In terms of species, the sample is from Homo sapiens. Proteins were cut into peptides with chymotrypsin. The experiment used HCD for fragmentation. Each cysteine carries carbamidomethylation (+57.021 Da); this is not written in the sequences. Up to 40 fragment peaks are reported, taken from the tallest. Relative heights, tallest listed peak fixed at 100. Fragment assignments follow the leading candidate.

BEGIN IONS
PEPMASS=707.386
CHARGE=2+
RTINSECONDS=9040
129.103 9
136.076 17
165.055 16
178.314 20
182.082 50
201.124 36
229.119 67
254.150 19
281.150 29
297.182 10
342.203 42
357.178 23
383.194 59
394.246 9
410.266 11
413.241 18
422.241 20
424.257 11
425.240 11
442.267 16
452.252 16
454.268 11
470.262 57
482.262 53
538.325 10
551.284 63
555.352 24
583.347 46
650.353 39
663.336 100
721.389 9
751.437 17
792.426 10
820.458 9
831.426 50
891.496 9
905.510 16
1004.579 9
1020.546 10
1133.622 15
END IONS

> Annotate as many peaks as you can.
[(182.082, "y1"), (281.150, "y2"), (663.336, "y6"), (831.426, "y8"), (229.119, "b2"), (342.203, "b3"), (413.241, "b4"), (470.262, "b5"), (583.347, "b6"), (751.437, "b8"), (905.510, "b10"), (1004.579, "b11"), (1133.622, "b12"), (452.252, "b5-H2O"), (201.124, "a2"), (442.267, "a5"), (555.352, "a6"), (254.150, "internal-PGV"), (383.194, "internal-PGVE"), (422.241, "internal-PAPGV"), (482.262, "internal-PGVEV"), (551.284, "internal-PAPGVE"), (136.076, "imm(Y)")]

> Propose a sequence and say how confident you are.
DLLAGLPAPGVEVY - very strong

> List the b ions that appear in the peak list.
b2, b3, b4, b5, b6, b8, b10, b11 and b12.

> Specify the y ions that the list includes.
y1, y2, y6 and y8.

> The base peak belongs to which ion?
The ion at m/z 663.336 is y6, corresponding to the last 6 residues (PGVEVY), charge 1+.